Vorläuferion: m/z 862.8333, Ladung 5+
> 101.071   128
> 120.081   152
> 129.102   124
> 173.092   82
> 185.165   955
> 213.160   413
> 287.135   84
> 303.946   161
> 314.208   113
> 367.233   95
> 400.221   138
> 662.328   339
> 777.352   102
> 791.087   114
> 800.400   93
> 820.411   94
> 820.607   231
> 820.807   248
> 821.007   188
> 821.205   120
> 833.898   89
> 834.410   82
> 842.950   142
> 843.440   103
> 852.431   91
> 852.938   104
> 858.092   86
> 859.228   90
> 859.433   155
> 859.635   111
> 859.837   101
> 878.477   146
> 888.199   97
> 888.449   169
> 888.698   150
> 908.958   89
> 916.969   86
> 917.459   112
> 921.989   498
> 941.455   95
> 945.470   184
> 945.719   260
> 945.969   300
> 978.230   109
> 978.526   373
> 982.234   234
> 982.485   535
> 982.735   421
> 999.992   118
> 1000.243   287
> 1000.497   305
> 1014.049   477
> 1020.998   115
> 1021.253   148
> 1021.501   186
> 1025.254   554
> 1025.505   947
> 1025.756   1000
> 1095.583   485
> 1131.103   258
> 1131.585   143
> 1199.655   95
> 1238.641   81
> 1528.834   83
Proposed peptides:
  VITAFNDGLNHLDSLKGTFASLSELHC(cam)DKLHVDPENFR (60%)
Measured neutral mass: 4309.130 Da
Peak assignments:
> 101.071   128 ?
> 120.081   152 imm(F)
> 129.102   124 ?
> 173.092   82 ?
> 185.165   955 a2
> 213.160   413 b2
> 287.135   84 ?
> 303.946   161 ?
> 314.208   113 b3
> 367.233   95 b4-18
> 400.221   138 ?
> 662.328   339 y5
> 777.352   102 y6
> 791.087   114 ?
> 800.400   93 b8-18
> 820.411   94 ?
> 820.607   231 ?
> 820.807   248 ?
> 821.007   188 ?
> 821.205   120 ?
> 833.898   89 y13^2
> 834.410   82 ?
> 842.950   142 ?
> 843.440   103 ?
> 852.431   91 ?
> 852.938   104 ?
> 858.092   86 y22^3
> 859.228   90 precursor-18^5
> 859.433   155 precursor-17^5
> 859.635   111 precursor-17^5 M+1
> 859.837   101 precursor-17^5 M+2
> 878.477   146 ?
> 888.199   97 ?
> 888.449   169 ?
> 888.698   150 ?
> 908.958   89 ?
> 916.969   86 ?
> 917.459   112 ?
> 921.989   498 ?
> 941.455   95 ?
> 945.470   184 ?
> 945.719   260 ?
> 945.969   300 ?
> 978.230   109 ?
> 978.526   373 ?
> 982.234   234 ?
> 982.485   535 ?
> 982.735   421 ?
> 999.992   118 ?
> 1000.243   287 ?
> 1000.497   305 ?
> 1014.049   477 ?
> 1020.998   115 ?
> 1021.253   148 ?
> 1021.501   186 ?
> 1025.254   554 ?
> 1025.505   947 ?
> 1025.756   1000 ?
> 1095.583   485 ?
> 1131.103   258 ?
> 1131.585   143 ?
> 1199.655   95 ?
> 1238.641   81 ?
> 1528.834   83 ?

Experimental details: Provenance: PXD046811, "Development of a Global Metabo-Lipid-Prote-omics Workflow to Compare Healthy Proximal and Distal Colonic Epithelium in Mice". Species sampled: Mus musculus. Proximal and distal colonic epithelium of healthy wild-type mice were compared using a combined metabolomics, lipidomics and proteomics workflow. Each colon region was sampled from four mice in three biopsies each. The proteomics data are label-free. Enzyme used for proteolysis: trypsin. Spectra were recorded on Q Exactive HF-X using HCD fragmentation.